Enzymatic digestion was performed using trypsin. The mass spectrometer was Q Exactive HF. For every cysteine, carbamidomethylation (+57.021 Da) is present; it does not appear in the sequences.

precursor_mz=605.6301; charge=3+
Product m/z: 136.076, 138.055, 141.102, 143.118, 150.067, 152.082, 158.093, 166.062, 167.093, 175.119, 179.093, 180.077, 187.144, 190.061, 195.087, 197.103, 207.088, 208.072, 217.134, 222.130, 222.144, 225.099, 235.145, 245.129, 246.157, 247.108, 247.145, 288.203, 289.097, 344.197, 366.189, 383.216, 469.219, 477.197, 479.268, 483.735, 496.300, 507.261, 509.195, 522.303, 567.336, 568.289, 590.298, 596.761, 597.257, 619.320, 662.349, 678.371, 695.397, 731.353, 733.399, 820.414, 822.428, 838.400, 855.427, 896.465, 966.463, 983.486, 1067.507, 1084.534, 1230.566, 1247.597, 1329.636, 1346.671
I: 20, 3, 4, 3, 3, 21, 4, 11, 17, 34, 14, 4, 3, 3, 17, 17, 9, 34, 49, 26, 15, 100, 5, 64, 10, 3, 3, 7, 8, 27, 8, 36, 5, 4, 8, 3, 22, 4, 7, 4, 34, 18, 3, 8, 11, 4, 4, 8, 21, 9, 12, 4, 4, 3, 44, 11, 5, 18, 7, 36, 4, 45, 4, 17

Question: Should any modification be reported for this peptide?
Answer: No modifications to list.

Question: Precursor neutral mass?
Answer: Using (m/z − 1.00728) × 3, the mass is 1813.868 Da.

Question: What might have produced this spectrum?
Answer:
  SHPFVYTQCQAIHAR - 0.99

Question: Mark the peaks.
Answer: 175.119 (y1), 246.157 (y2), 383.216 (y3), 496.300 (y4), 567.336 (y5), 695.397 (y6), 855.427 (y7), 983.486 (y8), 1084.534 (y9), 1247.597 (y10), 1346.671 (y11), 225.099 (b2), 469.219 (b4), 568.289 (b5), 731.353 (b6), 158.093 (y1-NH3), 366.189 (y3-NH3), 678.371 (y6-NH3), 838.400 (y7-NH3), 966.463 (y8-NH3), 483.735 (y8-NH3++), 1067.507 (y9-NH3), 1230.566 (y10-NH3), 1329.636 (y11-NH3), 207.088 (b2-H2O), 197.103 (a2), 217.134 (int(PF-CO)), 245.129 (int(PF)), 247.145 (int(FV)), 289.097 (int(QC)), 344.197 (int(PFV)), 507.261 (int(PFVY)), 136.076 (immonium Y)

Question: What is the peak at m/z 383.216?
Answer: For m/z 383.216, the assignment is y3: the last 3 residues (HAR), charge 1+.

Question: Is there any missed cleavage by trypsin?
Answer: There are none.

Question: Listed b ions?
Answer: b2, b4, b5 and b6.

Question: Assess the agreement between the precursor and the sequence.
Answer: The calculated m/z comes out at 605.6300, for an error of +0.1 ppm.